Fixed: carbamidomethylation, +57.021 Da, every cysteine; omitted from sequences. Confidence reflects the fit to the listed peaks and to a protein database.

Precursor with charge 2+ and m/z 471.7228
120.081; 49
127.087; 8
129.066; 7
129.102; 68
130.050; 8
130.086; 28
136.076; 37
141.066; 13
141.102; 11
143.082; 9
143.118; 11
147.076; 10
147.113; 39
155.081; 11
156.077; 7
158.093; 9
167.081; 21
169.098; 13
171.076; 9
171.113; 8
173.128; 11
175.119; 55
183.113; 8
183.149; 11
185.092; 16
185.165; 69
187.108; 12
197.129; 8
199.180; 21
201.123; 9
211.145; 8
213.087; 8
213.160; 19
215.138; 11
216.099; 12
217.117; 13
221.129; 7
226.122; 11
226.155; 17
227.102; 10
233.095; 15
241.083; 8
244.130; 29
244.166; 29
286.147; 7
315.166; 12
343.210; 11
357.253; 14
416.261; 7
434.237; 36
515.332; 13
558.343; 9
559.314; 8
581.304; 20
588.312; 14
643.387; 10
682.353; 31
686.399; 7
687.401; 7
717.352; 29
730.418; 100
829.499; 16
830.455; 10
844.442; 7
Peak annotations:
175.119 → y1
120.081 → immonium F
434.237 → y4
682.353 → y6
581.304 → y5
233.095 → a2
158.093 → y1-NH3
ID: EMTFGTTR
Confidence: 0.98
Lower-ranked matches: none
Share of listed intensity explained: 19% | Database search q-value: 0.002 | Neutral mass: 941.431 Da

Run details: Material from Sporothrix sp. was analysed. Digestion protease: trypsin. MS/MS on Orbitrap Exploris 480, fragmentation by HCD.